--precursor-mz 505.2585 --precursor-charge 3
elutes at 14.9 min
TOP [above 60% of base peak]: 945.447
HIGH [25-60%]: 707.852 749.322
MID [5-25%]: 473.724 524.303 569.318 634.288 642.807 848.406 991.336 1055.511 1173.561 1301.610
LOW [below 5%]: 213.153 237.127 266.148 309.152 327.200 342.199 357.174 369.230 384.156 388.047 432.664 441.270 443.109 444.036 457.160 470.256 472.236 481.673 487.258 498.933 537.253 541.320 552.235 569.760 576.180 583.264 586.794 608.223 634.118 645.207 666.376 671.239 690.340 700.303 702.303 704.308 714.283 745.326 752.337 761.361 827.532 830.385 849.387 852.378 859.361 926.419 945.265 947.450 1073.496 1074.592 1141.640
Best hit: VLEVQPVDEDDKK - 99%
Modified residues: none
Chemical formula: C65H108N16O25
Monoisotopic mass: 1512.7672 Da
Precursor error: -8.9 ppm
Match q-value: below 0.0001
Protein: Chromatin modification-related protein EAF3 (PDIGIT_LOCUS1552, A0A9W4XE91)
Precursor neutral mass: 1512.754 Da
Order not fixed by the main ion series: E9-K13
Fragment assignments:
m/z 342.199: b3
m/z 357.174: internal EVQ
m/z 441.270: b4
m/z 470.256: internal LEVQ
m/z 472.236: y12^3+
m/z 537.253: y9^2+
m/z 569.318: b5
m/z 586.794: y10^2+
m/z 634.288: y5
m/z 642.807: y11-NH3^2+
m/z 666.376: b6
m/z 707.852: y12^2+
m/z 749.322: y6
m/z 830.385: y7-H2O
m/z 848.406: y7
m/z 945.447: y8
m/z 1055.511: y9-H2O
m/z 1073.496: y9
m/z 1301.610: y11

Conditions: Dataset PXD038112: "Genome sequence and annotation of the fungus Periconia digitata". Taxonomy: Periconia digitata. Recorded for this sample: strain: Y3 (CNCM I-4278); material: mycelium. The enzyme used for digestion was trypsin. The experiment used timsTOF Pro as its mass spectrometer.